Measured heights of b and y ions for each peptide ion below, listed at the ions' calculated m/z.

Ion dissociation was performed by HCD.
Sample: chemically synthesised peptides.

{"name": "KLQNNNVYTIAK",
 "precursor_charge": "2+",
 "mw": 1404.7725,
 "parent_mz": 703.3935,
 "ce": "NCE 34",
 "mass": [147.113, 218.150, 242.186, 331.234, 356.690, 370.245, 406.225, 432.282, 484.288, 487.756, 538.280, 595.345, 598.331, 639.346, 694.413, 712.374, 808.456, 811.442, 922.499, 974.505, 1036.542, 1075.553, 1164.601, 1188.637, 1259.674, 1277.685],
 "y": [54, 100, 13, 30, 20, 15, 16, 35, 4, 2, 17, 43, 6, 1, 12, 39, 12, 66, 12, 23, 28, 39, 23, 10, 6, 18],
 "annotation": ["y1", "y2", "b2", "y3", "b6++", "b3", "b7++", "y4", "b4", "b8++", "b9++", "y5", "b5", "y11++", "y6", "b6", "y7", "b7", "y8", "b8", "y9", "b9", "y10", "b10", "b11", "y11"]}

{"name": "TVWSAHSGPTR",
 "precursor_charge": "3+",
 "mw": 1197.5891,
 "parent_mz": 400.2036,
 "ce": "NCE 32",
 "mass": [175.119, 201.123, 276.167, 327.670, 363.188, 373.219, 406.704, 430.241, 499.744, 517.273, 549.278, 654.332, 725.369, 812.401],
 "y": [16, 23, 1, 53, 17, 7, 39, 42, 37, 100, 2, 37, 27, 40],
 "annotation": ["y1", "b2", "y2", "y6++", "y7++", "y3", "y8++", "y4", "y9++", "y5", "y10++", "y6", "y7", "y8"]}

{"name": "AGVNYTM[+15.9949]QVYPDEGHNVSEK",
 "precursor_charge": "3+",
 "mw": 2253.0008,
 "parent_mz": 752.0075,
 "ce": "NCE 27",
 "mass": [147.113, 228.134, 342.177, 363.187, 385.693, 450.215, 462.256, 505.241, 556.254, 576.299, 637.786, 687.320, 753.324, 770.379, 824.867, 875.391, 881.382, 899.422, 956.923, 980.451, 1013.944, 1014.449, 1111.501, 1143.514, 1274.565, 1373.633],
 "y": [5, 17, 11, 9, 4, 7, 3, 12, 79, 7, 45, 6, 11, 11, 19, 58, 13, 14, 24, 19, 39, 43, 100, 6, 44, 11],
 "annotation": ["y1", "b3", "b4", "y3", "y7++", "y8++", "y4", "b5", "y10++", "y5", "y11++", "y12++", "b7", "y7", "y14++", "y15++", "b8", "y8", "y16++", "b9", "y17++", "y9", "y10", "b10", "y11", "y12"]}

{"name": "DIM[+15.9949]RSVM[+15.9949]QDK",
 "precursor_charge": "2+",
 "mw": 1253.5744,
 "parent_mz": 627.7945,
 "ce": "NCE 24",
 "mass": [147.113, 229.118, 262.140, 376.154, 390.198, 513.739, 532.255, 537.234, 554.742, 570.281, 619.287, 718.355, 723.334, 865.391, 879.435, 993.449, 1108.476],
 "y": [29, 1, 13, 2, 8, 10, 3, 9, 8, 82, 100, 13, 5, 14, 2, 9, 33],
 "annotation": ["y1", "b2", "y2", "b3", "y3", "y8++", "b4", "y4", "b9++", "y9++", "b5", "b6", "y6", "b7", "y7", "b8", "b9"]}

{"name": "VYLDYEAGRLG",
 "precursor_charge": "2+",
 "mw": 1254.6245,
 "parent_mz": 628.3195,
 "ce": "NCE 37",
 "mass": [189.123, 263.139, 345.224, 402.246, 473.283, 491.250, 602.326, 765.389, 880.416, 993.500, 1067.516, 1156.563],
 "y": [3, 47, 3, 17, 51, 2, 35, 100, 91, 93, 8, 17],
 "annotation": ["y2", "b2", "y3", "y4", "y5", "b4", "y6", "y7", "y8", "y9", "b9", "y10"]}

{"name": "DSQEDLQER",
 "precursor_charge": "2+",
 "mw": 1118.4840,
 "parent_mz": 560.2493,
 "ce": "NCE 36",
 "mass": [175.119, 203.066, 304.162, 432.220, 545.304, 660.331, 789.374, 917.432],
 "y": [41, 20, 30, 37, 69, 85, 100, 26],
 "annotation": ["y1", "b2", "y2", "y3", "y4", "y5", "y6", "y7"]}

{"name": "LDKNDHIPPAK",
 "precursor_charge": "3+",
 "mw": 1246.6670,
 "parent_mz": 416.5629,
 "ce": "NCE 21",
 "mass": [147.113, 206.631, 229.118, 315.203, 331.703, 362.175, 412.255, 418.717, 467.243, 510.285, 525.340, 551.288, 567.799, 723.342, 836.426],
 "y": [10, 10, 9, 8, 7, 29, 100, 38, 5, 23, 6, 13, 42, 35, 9],
 "annotation": ["y1", "y4++", "b2", "y3", "y6++", "b6++", "y4", "b7++", "b8++", "y9++", "y5", "b10++", "y10++", "b6", "b7"]}